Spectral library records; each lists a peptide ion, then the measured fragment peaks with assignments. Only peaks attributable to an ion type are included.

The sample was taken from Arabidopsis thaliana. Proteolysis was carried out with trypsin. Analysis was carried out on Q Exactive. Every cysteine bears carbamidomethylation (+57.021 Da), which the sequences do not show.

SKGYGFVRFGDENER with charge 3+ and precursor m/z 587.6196
-----
547.249  4 y4;
558.606  5 y14+++;
634.805  2 y10++;
663.314  12 y11++;
719.299  1 y6;
744.852  13 y12++;
764.846  3 y13-NH3++;
773.361  100 y13++;
866.364  2 y7;
1005.444  2 y8-NH3
-----
Chance of being right: 0.99

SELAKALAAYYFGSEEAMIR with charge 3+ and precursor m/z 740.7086
-----
419.247  5 y3;
490.284  12 y4;
511.245  2 y9-H2O++;
600.336  5 b6;
619.328  21 y5;
713.424  5 b7;
748.365  12 y6;
784.450  7 b8;
835.400  25 y7;
855.499  29 b9;
874.411  9 y8-H2O;
892.423  100 y8;
990.565  4 a10;
1018.560  47 b10;
1021.472  5 y9-H2O;
1039.490  68 y9;
1181.626  22 b11;
1202.554  27 y10
-----
Chance of being right: 0.99